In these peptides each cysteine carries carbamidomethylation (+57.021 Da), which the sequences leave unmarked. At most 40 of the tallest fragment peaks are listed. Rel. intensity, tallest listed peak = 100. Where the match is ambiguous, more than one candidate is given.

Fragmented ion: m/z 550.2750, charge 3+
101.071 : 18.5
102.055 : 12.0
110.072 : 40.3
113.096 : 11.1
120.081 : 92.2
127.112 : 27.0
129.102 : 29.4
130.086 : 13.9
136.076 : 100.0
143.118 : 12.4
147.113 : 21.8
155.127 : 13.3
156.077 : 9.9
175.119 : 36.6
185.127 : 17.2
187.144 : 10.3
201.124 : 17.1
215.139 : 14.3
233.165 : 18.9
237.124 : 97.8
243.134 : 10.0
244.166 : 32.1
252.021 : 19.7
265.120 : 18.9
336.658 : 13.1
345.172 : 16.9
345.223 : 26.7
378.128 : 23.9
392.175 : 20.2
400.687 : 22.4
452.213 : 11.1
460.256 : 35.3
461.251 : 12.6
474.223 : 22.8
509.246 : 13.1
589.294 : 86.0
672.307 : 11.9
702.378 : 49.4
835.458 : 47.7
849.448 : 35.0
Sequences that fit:
1) KDHQYQFLEDAVR 99%
Mods: none
Theoretical neutral mass: 1647.8005 Da
Precursor error: +1.6 ppm
Intensity explained: 58%
Protein: Transcription intermediary factor 1-beta (TRIM28, Q13263)
Location: 238-250
Order taken from the database: K1-Q4, A11-V12
Identified fragments: y(1) at 175.12, y(3) at 345.22, y(4) at 460.26, y(5) at 589.29, y(6) at 702.38, y(7) at 849.45, b(4) at 509.25, b(5) at 672.31, b(5)^2 at 336.66, b(6)^2 at 400.69, b(7)^2 at 474.22, b(6)-17^2 at 392.18, int. LE-28 at 215.14, int. LE at 243.13, Imm-Q at 101.07, Imm-E at 102.06, Imm-H at 110.07, Imm-F at 120.08, Imm-Y at 136.08

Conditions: Species: Homo sapiens. Experimental condition: material: formalin-fixed paraffin-embedded tumor tissue; clinical group: diffuse large B-cell lymphoma; mixed: patient tumor and super-SILAC cell line standard; extract: tryptic peptides, strong anion exchange fractionation. Fragmented by HCD.